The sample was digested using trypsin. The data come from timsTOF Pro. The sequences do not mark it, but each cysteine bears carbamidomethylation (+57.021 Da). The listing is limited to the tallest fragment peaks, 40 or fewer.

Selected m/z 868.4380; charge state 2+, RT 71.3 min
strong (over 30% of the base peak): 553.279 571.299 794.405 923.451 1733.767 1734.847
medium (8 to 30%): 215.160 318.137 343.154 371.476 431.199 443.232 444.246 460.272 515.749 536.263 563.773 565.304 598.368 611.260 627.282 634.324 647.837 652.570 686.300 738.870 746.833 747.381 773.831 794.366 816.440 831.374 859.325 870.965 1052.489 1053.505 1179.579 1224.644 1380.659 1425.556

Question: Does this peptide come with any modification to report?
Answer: No modification to report.

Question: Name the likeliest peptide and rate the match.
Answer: ELLSQLEETQNLYR [confident]

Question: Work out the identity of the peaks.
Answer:
* 794.405 = y6
* 923.451 = y7
* 571.299 = b5
* 1380.659 = y11
* 738.870 = y12-NH3²⁺
* 1052.489 = y8
* 747.381 = y12²⁺
* 565.304 = y4

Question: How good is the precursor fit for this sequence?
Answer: The m/z should be 868.4467 in theory, so the error is -10.0 ppm.